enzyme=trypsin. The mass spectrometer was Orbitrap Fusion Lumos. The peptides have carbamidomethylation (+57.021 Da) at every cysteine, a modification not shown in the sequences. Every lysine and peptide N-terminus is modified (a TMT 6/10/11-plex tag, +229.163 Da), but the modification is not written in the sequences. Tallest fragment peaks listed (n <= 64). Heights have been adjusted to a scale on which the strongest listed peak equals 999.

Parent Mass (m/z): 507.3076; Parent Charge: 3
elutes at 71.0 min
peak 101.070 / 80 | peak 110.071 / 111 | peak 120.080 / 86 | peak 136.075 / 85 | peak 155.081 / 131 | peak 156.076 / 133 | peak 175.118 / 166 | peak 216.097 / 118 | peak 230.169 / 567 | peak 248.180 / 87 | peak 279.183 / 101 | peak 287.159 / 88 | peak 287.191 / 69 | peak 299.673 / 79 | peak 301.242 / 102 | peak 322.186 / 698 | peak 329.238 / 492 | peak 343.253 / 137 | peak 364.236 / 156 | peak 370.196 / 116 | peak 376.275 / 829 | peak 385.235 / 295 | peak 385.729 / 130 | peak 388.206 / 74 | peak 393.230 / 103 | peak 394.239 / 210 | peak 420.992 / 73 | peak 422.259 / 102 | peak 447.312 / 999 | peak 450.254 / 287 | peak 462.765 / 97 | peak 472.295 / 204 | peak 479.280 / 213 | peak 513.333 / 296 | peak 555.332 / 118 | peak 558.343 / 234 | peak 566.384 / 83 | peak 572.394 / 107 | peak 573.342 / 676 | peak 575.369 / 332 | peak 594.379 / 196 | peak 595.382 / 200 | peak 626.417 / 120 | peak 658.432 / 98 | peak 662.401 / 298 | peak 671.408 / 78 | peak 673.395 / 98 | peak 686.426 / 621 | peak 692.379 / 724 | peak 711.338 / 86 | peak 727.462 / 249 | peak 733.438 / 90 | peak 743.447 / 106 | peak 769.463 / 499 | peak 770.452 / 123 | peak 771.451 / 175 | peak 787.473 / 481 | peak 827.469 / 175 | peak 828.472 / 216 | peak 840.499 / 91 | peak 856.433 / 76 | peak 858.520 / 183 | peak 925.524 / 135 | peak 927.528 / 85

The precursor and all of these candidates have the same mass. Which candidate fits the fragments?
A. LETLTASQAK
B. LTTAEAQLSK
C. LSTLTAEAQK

LETLTASQAK, choice A. Matched b and y ions by option: 10 for A, 2 for B and 3 for C.

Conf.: near certain
Ions assigned: 376.275 is y1, 447.312 is y2, 575.369 is y3, 662.401 is y4, 733.438 is y5, 343.253 is b1, 472.295 is b2, 573.342 is b3, 686.426 is b4, 787.473 is b5, 558.343 is y3-NH3, 555.332 is b3-H2O, 769.463 is b5-H2O, 840.499 is b6-H2O, 927.528 is b7-H2O, 658.432 is a4, 216.097 is int(SQ), 101.070 is imm Q, 230.169 is whole tag